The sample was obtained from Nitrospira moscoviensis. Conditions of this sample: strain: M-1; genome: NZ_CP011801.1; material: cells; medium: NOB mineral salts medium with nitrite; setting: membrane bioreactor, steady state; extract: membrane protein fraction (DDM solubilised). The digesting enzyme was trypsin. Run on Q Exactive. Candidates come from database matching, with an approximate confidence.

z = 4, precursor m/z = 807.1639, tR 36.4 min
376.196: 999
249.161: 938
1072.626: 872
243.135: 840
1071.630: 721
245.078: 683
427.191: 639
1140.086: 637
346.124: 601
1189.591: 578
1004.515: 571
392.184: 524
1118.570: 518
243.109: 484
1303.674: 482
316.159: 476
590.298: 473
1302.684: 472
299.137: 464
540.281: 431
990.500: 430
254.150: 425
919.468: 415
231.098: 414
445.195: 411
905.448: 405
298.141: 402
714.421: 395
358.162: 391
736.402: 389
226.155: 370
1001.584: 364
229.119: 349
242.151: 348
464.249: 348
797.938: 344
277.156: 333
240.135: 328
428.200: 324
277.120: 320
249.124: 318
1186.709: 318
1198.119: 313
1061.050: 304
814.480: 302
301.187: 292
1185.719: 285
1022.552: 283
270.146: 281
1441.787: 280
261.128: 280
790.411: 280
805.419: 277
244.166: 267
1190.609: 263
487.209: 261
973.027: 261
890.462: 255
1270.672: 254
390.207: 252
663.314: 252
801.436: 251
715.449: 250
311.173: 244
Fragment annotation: y7^3 at 240.135, b3-H2O at 298.141, int TDE at 346.124, int DEI at 358.162, y4 at 376.196, int IEF at 390.207, b4-H2O at 427.191, b4 at 445.195, int DEIE at 487.209, y6 at 590.298, y8 at 805.419, y9 at 919.468, y10 at 990.500, y19^2 at 1004.515, y20^2 at 1061.050, y11 at 1118.570, y22^2 at 1140.086, y12 at 1189.591, y13 at 1302.684
Peptide: VTDEIEFLSAIEGDKYIIAQANSKVDGSGR
P(correct): 0.90
Mods: none
Calculated monoisotopic mass: 3224.6201 Da
Share of listed intensity explained: 34%
Protein's organism: Nitrospira moscoviensis
Observed mass: 3224.626 Da
Order not shown by the fragments: V1-E4, I5-L8, S9-A10, E12-I17, V25-D26, G27-R30